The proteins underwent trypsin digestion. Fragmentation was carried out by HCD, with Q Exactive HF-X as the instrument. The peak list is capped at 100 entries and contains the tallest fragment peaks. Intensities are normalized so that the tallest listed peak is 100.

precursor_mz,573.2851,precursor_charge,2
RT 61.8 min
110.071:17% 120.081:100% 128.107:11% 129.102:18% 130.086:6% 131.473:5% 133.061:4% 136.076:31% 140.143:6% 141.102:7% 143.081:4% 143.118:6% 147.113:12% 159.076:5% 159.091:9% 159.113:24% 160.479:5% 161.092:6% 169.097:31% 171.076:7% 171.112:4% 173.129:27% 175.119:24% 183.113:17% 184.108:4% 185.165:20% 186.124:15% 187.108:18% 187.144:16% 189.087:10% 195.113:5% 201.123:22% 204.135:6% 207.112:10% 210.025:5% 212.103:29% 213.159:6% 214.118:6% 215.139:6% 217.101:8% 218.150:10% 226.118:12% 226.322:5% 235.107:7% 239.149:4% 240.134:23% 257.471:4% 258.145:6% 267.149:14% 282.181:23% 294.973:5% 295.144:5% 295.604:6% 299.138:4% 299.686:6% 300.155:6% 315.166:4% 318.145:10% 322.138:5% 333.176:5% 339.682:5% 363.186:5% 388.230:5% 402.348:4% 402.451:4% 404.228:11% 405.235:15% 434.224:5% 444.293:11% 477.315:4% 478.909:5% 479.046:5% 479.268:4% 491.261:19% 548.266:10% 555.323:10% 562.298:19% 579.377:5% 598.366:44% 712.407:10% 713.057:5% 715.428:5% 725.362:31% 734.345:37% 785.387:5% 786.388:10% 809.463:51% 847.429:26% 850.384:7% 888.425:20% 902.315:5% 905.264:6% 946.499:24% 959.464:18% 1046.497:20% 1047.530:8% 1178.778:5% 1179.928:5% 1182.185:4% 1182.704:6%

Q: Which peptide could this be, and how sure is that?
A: VSAYYASWAK
Confidence in the match: firm
Other possibilities: none in contention

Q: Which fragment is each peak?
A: 169.097 b2-H2O, 725.362 y6, 136.076 imm. Y, 159.113 a2, 240.134 b3-H2O, 201.123 y2-NH3, 888.425 y7, 1046.497 y9, 562.298 y5, 491.261 y4, 187.108 b2, 959.464 y8, 129.102 y1-H2O, 147.113 y1, 404.228 y3, 218.150 y2, 159.091 imm. W, 130.086 y1-NH3, 258.145 b3, 363.186 y6++, 322.138 internal SAY
Further peaks fit a co-eluting peptide: VTVLWNTEGK (2+), giving 204.135 y2, 333.176 y3, 434.224 y4, 548.266 y5, 734.345 y6, 847.429 y7, 946.499 y8